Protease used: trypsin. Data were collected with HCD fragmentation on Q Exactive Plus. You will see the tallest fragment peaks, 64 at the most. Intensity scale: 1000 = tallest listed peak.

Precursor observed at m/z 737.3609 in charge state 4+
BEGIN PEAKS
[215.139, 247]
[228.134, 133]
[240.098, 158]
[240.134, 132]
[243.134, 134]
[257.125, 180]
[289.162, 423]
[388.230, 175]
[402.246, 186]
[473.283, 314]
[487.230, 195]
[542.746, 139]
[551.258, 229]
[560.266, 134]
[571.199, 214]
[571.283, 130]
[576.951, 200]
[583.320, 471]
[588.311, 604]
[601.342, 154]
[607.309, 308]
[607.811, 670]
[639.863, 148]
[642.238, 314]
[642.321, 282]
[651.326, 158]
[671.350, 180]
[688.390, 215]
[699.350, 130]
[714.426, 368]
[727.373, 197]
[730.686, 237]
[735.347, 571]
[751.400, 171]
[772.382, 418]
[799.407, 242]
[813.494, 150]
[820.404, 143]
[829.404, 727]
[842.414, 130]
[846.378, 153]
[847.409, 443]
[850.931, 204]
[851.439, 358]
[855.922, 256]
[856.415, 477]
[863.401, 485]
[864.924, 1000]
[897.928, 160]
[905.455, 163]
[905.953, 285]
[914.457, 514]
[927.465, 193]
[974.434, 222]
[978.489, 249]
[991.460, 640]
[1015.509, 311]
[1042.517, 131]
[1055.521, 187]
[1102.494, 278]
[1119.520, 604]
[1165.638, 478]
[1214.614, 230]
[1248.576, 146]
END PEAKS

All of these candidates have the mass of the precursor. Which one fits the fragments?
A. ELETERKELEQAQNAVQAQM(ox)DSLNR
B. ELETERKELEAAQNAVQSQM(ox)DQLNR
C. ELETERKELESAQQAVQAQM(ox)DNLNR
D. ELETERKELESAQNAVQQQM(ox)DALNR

Result: D, ELETERKELESAQNAVQQQM(ox)DALNR. How many b and y ions does each candidate match? 5 for A, 4 for B, 5 for C and 18 for D.

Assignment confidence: 99%
Fragment assignments: {"a2": 215.139, "int VQ": 228.134, "b2": 243.134, "int QQ": 257.125, "y2": 289.162, "y3": 402.246, "y4": 473.283, "y8-H2O++": 487.230, "y9-H2O++": 551.258, "y9++": 560.266, "y5-NH3": 571.283, "b15+++": 576.951, "y5": 588.311, "y6-CH4SO": 671.350, "b12-H2O++": 699.350, "y6": 735.347, "b13++": 772.382, "y7-CH4SO": 799.407, "b14-H2O++": 820.404, "b14++": 829.404, "y7-NH3": 846.378, "b15-H2O++": 855.922, "b15-NH3++": 856.415, "y7": 863.401, "b15++": 864.924, "b16-H2O++": 905.455, "b16-NH3++": 905.953, "b16++": 914.457, "y8-CH4SO": 927.465, "y8-NH3": 974.434, "b17++": 978.489, "y8": 991.460, "b8": 1015.509, "b18++": 1042.517, "y9-CH4SO": 1055.521, "y9-NH3": 1102.494, "y9": 1119.520}